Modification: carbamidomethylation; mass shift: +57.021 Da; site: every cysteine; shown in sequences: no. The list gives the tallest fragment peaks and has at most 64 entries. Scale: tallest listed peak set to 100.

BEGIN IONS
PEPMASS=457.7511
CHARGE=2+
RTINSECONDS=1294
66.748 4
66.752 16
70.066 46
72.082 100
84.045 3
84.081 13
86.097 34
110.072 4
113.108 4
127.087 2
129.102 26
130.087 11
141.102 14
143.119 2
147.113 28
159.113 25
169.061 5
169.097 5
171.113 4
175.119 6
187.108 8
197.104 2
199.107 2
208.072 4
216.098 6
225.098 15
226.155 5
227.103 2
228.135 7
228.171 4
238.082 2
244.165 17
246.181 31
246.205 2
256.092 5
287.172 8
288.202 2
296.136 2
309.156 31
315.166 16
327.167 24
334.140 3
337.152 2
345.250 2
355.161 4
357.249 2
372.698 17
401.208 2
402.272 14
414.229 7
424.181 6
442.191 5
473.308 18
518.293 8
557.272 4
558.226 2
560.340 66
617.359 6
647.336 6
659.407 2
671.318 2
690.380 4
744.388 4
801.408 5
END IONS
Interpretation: [-17.0265]-QGSVSAGVVK
Confidence in the match: 99%
Chemical formula: C39H67N11O14
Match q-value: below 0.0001
Protein match: Translation initiation factor IF-2 (infB, Q9AC25)
Stretches of unproven order: Q1-G2
Labelled peaks: y1 +K (147.113), y2 +V (246.181), y3 +V (345.250), y4 +G (402.272), y5 +A (473.308), y6 +S (560.340), y7 +V (659.407), b2 +[-17.0265]-QG (169.061), b3 +S (256.092), b4 +V (355.161), b5 +S (442.191), y1-18 (129.102), y1-17 (130.087), y2-18 (228.171), b3-18 (238.082), b4-18 (337.152), b5-18 (424.181), a1 (84.045), a4 (327.167), internal-SV-28 (159.113), internal-SV-18 (169.097), internal-SV (187.108), internal-SAG (216.098), internal-AGV (228.135), internal-VSAG (315.166), immonium V (72.082), immonium K-17 (84.081)
Likely co-fragmented peptide: SHAFDLPK (2+, m/z 457.74): b2 (225.098), y2 (244.165), b3 (296.136), y3 (357.249), b6 (671.318), y6 (690.380)

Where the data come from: Source species: Caulobacter vibrioides. Conditions of this sample: strain: NA1000 derivative; material: cells; extract: anti-FLAG co-immunoprecipitation after formaldehyde crosslinking. Cleavage enzyme: trypsin. The peptide ions were fragmented by HCD; the mass spectrometer was Q Exactive Plus.